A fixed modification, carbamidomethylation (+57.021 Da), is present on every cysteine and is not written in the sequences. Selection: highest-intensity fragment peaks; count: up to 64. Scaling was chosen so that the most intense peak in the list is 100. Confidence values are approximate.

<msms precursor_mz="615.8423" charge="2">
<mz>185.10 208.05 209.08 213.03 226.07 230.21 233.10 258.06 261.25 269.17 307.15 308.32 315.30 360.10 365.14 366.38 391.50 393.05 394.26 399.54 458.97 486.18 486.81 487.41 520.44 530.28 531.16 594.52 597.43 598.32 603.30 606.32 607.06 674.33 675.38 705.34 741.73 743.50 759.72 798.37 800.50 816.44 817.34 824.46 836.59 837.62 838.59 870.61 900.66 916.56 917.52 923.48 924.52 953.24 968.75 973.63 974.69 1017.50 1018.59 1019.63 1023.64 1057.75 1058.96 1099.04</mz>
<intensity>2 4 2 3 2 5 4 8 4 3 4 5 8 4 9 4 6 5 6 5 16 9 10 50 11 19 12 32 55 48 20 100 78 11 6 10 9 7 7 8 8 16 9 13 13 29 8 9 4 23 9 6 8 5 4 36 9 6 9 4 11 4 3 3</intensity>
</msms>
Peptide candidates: not identified

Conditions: The sample was taken from Homo sapiens. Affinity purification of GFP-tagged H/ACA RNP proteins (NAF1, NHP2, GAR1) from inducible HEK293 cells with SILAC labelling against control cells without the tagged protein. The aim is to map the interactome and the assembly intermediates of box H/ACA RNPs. Conditions of this sample: strain: Flp-In T-REx 293; material: cells; time: 3 h induction. Proteolytic enzyme: trypsin. The measurements were made on LTQ Orbitrap Elite. Low-resolution MS/MS; allow 0.5 m/z on fragment masses.